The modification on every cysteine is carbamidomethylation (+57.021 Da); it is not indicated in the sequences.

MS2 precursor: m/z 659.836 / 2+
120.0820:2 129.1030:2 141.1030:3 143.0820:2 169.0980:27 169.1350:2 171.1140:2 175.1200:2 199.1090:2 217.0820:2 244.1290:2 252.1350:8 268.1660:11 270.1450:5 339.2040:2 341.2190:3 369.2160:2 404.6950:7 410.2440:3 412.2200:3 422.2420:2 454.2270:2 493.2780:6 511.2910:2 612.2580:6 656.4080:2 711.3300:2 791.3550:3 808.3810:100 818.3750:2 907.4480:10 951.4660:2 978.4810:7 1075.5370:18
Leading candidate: AATPAVPVGGCYR
ID confidence: 99%
Competing matches: none in contention
Matched intensity: 91%
Backbone bonds with an ion: 8 of 12
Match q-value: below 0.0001
Order not shown by the fragments: G9-Y12
Peak annotations: int. PA-CO at 141.1030 | b2 at 143.0820 | int. PA at 169.0980 | int. AV at 171.1140 | y1 at 175.1200 | int. TP at 199.1090 | b3 at 244.1290 | int. ATP-H2O at 252.1350 | int. PAV at 268.1660 | int. ATP at 270.1450 | int. TPAV at 369.2160 | y7 2+ at 404.6950 | b5 at 412.2200 | y8 2+ at 454.2270 | b6-H2O at 493.2780 | b6 at 511.2910 | y5 at 612.2580 | y6 at 711.3300 | y7-NH3 at 791.3550 | y7 at 808.3810 | y8 at 907.4480 | y9 at 978.4810 | y10 at 1075.5370

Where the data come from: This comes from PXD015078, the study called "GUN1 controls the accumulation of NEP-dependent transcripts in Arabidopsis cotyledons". The origin of the sample is Arabidopsis thaliana. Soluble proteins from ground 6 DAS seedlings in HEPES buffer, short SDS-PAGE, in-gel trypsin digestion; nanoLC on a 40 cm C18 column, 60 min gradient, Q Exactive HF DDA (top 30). Conditions of this sample: strain: Col-0; genotype: wild type; material: seedlings (cotyledons); treatment: lincomycin; time: 6 days after sowing; extract: soluble protein fraction. The protein sample was treated with trypsin for digestion.